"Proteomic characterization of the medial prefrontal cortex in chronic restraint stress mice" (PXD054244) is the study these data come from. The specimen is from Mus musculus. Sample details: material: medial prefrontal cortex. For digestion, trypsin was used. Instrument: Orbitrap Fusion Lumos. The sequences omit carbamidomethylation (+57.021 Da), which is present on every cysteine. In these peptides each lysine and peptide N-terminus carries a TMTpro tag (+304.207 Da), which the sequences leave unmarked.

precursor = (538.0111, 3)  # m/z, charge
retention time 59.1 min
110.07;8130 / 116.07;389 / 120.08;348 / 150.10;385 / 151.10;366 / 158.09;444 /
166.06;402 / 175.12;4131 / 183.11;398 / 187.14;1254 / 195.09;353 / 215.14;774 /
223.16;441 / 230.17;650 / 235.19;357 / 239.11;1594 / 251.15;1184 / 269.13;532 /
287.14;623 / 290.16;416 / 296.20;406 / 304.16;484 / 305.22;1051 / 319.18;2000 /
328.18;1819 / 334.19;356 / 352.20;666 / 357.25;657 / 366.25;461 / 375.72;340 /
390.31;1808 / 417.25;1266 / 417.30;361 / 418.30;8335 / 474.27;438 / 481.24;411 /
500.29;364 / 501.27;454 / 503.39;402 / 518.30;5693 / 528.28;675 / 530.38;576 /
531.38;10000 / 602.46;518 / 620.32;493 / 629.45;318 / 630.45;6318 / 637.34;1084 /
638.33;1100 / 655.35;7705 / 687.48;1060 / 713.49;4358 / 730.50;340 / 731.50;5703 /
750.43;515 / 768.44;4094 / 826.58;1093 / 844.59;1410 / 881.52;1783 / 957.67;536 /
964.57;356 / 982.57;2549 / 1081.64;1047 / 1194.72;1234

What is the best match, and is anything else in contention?
ILVTLLHTLER
Assignment confidence: 0.99

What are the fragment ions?
110.07 [imm. H]; 158.09 [y1-NH3]; 175.12 [y1]; 187.14 [int TL-CO]; 215.14 [int TL]; 223.16 [int LH-CO]; 239.11 [int HT]; 251.15 [int LH]; 287.14 [y2-NH3]; 304.16 [y2]; 305.22 [tag ion]; 319.18 [y5-H2O^2+]; 328.18 [y5^2+]; 334.19 [int LHT-H2O]; 352.20 [int LHT]; 375.72 [y6-H2O^2+]; 390.31 [a1]; 417.25 [y3]; 418.30 [b1]; 481.24 [int HTLE]; 500.29 [y4-H2O]; 501.27 [y4-NH3]; 503.39 [a2]; 518.30 [y4]; 531.38 [b2]; 602.46 [a3]; 630.45 [b3]; 637.34 [y5-H2O]; 638.33 [y5-NH3]; 655.35 [y5]; 713.49 [b4-H2O]; 731.50 [b4]; 750.43 [y6-H2O]; 768.44 [y6]; 826.58 [b5-H2O]; 844.59 [b5]; 881.52 [y7]; 957.67 [b6]; 964.57 [y8-H2O]; 982.57 [y8]; 1081.64 [y9]; 1194.72 [y10]

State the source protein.
Acetyl-CoA acetyltransferase, cytosolic (Acat2, Q8CAY6), residues 362 to 372 (shared; other genes: 1).

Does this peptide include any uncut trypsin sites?
Missed cleavages: none.